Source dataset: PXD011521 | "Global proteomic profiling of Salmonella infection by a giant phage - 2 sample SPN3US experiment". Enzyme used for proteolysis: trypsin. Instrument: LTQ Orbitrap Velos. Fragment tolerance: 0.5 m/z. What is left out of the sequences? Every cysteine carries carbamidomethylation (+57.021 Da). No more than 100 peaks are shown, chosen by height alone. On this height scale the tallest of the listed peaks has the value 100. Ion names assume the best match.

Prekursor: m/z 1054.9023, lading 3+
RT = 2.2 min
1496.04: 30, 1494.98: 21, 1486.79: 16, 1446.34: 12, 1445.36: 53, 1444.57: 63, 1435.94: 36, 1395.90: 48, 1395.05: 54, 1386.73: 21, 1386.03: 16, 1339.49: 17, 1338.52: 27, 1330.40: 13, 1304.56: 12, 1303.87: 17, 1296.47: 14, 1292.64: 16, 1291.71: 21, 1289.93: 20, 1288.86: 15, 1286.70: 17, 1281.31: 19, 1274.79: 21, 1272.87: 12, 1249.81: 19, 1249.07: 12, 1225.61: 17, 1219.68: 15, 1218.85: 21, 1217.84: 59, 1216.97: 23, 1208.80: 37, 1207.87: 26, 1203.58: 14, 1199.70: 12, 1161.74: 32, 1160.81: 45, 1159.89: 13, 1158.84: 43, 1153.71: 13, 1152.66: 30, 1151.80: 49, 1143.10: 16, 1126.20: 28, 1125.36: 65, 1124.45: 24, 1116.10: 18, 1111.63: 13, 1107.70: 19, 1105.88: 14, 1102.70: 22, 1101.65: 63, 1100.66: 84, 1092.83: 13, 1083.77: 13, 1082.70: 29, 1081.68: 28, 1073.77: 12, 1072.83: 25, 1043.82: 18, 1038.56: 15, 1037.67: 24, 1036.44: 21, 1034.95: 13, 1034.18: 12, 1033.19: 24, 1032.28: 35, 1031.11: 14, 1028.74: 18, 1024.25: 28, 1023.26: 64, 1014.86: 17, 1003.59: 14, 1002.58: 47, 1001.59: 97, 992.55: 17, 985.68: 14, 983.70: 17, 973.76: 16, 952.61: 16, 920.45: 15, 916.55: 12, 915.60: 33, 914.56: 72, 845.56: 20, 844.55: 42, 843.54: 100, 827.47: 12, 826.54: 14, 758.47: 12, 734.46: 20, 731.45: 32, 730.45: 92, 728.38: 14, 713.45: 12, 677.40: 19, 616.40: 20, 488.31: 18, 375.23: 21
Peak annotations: y3 +VTR at 375.23, y4 +L at 488.31, y5 +Q at 616.40, y6 +N at 730.45, y7 +I at 843.54, y8 +A at 914.56, y9 +S at 1001.59, y10 +V at 1100.66, y11 +V at 1199.70, y12 +S at 1286.70, y28 2+ at 1496.04, b13 at 1291.71, b20 2+ at 1032.28, b21 2+ +V at 1081.68, b22 2+ +S at 1125.36, b23 2+ +A at 1160.81, b27 2+ at 1395.05, b28 2+ +V at 1444.57, b29 2+ +T at 1494.98, y6-NH3 at 713.45, y7-NH3 at 826.54, y10-H2O at 1082.70, b22-H2O 2+ at 1116.10, b23-H2O 2+ at 1151.80, b20-H2O 2+ or y19 2+ at 1023.26, y6 M+1 at 731.45, y7 M+1 at 844.55, y8 M+1 at 915.60, y9 M+1 at 1002.58, y10-H2O M+1 at 1083.77, y10 M+1 at 1101.65, b13 M+1 at 1292.64
Matches:
1) TADNLAPIAIHSSTLEIESVVSAINQLVTR - almost certain
Mods: none
Elemental formula: C137H232N38O47
Theoretical neutral mass: 3161.6932 Da
Precursor error: -2.6 ppm
Backbone bonds with an ion: 14 of 29